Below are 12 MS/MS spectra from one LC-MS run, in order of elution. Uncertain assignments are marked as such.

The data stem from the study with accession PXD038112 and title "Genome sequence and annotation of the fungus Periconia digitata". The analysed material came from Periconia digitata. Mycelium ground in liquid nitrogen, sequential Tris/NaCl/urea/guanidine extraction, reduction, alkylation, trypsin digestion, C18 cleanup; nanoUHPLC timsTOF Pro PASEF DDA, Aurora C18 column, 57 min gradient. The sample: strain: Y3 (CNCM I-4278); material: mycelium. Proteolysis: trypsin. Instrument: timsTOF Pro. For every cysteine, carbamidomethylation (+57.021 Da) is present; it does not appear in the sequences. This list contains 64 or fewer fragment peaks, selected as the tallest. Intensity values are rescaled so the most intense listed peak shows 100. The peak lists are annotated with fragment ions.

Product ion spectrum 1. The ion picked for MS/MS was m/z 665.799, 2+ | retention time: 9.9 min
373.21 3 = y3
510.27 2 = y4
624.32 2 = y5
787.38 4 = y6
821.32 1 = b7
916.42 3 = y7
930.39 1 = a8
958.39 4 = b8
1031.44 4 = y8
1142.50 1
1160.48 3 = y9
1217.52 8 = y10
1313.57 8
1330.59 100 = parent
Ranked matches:
1. LGEDEYNHPTR - 99%
Molecular formula: C56H83N17O21
Bonds covered: 8 of 10
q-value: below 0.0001
Organism: Periconia digitata

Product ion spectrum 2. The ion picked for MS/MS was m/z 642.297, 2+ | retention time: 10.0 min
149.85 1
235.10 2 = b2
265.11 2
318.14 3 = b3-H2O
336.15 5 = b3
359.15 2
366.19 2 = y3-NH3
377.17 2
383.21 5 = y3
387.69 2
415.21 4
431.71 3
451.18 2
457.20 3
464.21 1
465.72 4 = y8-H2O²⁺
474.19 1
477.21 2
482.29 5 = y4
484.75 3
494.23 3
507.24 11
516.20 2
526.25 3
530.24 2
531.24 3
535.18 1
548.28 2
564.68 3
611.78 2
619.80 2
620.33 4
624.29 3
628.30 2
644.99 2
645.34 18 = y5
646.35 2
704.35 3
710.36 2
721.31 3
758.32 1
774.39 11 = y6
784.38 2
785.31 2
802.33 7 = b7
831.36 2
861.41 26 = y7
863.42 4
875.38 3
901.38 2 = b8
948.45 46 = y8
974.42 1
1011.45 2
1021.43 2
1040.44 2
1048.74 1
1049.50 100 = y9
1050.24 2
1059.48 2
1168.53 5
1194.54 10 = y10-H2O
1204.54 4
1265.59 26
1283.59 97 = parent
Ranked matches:
1. AYTSSEYVHAR - 99%
Molecular formula: C56H82N16O19
Bonds covered: 7 of 10
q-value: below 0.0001
Organism: Periconia digitata

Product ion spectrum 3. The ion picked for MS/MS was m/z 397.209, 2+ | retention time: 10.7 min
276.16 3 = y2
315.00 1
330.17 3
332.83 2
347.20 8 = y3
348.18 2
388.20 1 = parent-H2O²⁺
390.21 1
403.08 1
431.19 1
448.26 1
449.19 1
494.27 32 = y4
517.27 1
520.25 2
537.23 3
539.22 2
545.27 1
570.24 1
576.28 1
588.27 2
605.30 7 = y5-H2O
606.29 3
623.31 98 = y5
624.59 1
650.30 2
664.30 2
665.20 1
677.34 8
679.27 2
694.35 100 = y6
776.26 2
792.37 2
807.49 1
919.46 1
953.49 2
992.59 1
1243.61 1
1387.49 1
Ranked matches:
1. VAEFATR - 99%
Molecular formula: C35H56N10O11
Bonds covered: 5 of 6
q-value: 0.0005
Organism: Periconia digitata

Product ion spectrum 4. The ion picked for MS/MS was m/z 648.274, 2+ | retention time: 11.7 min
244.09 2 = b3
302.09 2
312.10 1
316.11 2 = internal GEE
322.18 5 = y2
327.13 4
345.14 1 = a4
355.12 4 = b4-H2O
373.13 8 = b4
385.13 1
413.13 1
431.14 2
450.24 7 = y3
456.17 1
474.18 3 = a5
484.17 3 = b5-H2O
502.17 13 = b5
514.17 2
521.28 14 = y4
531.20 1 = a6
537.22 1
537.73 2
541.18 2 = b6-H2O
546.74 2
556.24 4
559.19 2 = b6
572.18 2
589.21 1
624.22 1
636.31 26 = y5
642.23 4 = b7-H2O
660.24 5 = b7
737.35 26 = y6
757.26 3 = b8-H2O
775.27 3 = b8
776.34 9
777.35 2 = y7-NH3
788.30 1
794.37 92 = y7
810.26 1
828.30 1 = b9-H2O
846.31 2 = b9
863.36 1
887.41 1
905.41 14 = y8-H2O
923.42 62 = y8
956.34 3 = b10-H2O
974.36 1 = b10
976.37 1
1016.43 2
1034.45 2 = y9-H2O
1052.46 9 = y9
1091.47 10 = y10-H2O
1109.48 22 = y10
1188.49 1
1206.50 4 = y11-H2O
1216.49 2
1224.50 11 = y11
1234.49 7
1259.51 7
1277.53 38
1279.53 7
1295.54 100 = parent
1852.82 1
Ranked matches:
1. ADGEEGTDAQFR - 99%
Molecular formula: C52H78N16O23
Bonds covered: 10 of 11
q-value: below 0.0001
Organism: Periconia digitata

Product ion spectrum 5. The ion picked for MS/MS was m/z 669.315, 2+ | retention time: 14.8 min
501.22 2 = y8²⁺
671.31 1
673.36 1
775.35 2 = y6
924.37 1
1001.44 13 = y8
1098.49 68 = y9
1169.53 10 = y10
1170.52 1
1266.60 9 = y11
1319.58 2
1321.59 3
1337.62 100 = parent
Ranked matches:
1. APAPPEEDIENR - 90%
Molecular formula: C56H88N16O22
Bonds covered: 5 of 11
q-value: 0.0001
Organism: Periconia digitata

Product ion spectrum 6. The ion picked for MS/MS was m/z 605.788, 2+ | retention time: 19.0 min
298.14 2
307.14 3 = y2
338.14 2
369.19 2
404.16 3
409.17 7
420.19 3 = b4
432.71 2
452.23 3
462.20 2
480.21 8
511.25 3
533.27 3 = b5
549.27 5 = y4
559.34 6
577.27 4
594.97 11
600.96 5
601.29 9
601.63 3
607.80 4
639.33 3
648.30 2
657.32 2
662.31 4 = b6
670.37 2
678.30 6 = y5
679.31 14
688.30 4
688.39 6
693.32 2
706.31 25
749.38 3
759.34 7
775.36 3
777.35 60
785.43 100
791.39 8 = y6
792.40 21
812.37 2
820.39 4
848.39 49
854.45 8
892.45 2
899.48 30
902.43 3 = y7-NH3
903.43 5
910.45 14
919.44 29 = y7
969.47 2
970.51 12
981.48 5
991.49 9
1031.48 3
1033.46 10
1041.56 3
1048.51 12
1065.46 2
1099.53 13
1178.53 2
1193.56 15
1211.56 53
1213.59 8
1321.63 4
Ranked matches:
1. YGAQLEEICK - 90%
Molecular formula: C52H83N13O18S
Bonds covered: 5 of 9
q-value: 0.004
Organism: Periconia digitata
Another precursor seems to contribute: EAHAAPEAAANPEAVIEK [z=3] - 338.14 -> b3; 480.21 -> b5; 559.34 -> y5; 577.27 -> b6; 688.39 -> y6; 706.31 -> b7; 777.35 -> b8; 785.43 -> y7; 848.39 -> b9; 899.48 -> y8; 970.51 -> y9; 1033.46 -> b11

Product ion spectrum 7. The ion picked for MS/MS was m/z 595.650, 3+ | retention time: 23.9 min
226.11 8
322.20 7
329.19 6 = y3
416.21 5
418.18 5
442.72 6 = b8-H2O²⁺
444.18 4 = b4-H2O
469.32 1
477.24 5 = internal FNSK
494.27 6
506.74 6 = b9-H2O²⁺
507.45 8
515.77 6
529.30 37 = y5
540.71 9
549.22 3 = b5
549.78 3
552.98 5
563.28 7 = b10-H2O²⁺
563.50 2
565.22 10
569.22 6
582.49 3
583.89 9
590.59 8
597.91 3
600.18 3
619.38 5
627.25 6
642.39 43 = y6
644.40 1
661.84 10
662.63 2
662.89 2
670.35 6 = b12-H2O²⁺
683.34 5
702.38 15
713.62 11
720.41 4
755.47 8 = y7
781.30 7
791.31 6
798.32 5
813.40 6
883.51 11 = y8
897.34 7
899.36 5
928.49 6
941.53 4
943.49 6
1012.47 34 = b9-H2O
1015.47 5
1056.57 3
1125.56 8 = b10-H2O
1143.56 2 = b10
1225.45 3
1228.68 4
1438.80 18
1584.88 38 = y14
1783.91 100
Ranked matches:
1. EAFNSKPQQIITVPGR - 90%
Molecular formula: C79H129N23O24
Bonds covered: 7 of 15
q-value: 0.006
Organism: Periconia digitata

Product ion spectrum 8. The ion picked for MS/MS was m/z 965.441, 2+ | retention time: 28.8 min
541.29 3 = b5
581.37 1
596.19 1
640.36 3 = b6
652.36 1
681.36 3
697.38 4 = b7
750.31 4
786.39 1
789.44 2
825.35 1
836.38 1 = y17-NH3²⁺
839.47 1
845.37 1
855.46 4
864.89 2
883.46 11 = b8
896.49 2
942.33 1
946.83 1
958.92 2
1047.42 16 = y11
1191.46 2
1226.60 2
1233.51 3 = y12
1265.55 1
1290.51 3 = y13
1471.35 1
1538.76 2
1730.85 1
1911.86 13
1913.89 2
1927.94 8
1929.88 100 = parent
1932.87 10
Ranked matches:
1. QIVAEVGWPTGGGNGCGDR - 60%
2. something unlisted - 40%

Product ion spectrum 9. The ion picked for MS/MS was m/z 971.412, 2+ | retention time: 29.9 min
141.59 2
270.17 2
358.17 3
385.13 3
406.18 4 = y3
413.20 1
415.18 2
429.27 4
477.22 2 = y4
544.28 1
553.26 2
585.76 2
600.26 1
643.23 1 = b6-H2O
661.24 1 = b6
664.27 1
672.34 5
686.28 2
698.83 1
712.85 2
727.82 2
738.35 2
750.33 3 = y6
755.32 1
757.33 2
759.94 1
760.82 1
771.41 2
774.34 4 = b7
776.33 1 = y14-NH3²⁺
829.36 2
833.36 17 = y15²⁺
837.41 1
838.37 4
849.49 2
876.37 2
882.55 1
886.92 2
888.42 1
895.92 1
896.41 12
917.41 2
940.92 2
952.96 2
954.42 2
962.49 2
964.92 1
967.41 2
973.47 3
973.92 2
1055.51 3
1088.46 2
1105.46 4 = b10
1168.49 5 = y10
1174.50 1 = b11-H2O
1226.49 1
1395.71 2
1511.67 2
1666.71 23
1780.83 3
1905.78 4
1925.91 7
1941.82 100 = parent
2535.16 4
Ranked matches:
1. EFPDGDLTTESCLAACR - 90%
Molecular formula: C79H124N22O31S2
Bonds covered: 7 of 16
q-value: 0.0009
Organism: Periconia digitata

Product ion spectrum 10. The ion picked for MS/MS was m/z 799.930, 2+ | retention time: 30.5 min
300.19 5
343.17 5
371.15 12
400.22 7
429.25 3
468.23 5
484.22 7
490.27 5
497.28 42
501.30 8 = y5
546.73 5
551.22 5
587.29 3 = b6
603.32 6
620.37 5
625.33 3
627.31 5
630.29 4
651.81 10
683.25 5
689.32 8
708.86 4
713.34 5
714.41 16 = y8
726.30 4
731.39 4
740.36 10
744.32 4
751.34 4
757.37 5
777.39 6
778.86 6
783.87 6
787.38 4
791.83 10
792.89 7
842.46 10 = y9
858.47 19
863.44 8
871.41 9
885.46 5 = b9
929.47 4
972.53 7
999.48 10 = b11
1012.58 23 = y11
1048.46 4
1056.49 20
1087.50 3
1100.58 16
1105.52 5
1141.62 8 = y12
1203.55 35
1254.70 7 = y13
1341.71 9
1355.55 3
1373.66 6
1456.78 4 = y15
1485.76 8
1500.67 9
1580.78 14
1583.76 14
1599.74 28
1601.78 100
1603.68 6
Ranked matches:
1. AAAMLEGLQGGVSAVPK - 90%
Molecular formula: C69H119N19O22S
Bonds covered: 8 of 16
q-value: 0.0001
Organism: Periconia digitata

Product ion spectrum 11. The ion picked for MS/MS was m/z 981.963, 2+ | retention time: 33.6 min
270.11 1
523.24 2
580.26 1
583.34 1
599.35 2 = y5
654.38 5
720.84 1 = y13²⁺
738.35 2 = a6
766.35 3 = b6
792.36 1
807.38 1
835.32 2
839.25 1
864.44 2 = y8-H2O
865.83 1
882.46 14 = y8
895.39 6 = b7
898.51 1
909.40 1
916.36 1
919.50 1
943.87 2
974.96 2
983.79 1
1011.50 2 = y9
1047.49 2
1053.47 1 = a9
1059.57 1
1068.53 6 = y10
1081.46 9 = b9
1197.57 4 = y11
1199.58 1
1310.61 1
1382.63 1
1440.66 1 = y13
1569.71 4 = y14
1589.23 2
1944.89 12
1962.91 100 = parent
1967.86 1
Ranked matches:
1. VFFEGWEGEPEGQLNPK - 90%
Molecular formula: C91H127N21O28
Bonds covered: 7 of 16
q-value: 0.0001
Organism: Periconia digitata

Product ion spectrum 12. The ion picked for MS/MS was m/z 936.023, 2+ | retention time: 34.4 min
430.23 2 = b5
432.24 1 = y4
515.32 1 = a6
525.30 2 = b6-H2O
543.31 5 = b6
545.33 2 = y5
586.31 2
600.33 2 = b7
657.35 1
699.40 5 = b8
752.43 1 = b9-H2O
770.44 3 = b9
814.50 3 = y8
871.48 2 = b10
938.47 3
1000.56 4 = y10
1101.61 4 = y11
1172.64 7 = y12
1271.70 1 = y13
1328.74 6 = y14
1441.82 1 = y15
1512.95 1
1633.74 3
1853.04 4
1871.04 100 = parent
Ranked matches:
1. LGSTAIGVATGEGVILGVEK - 90%
Molecular formula: C82H143N21O28
Bonds covered: 9 of 19
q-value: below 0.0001
Organism: Periconia digitata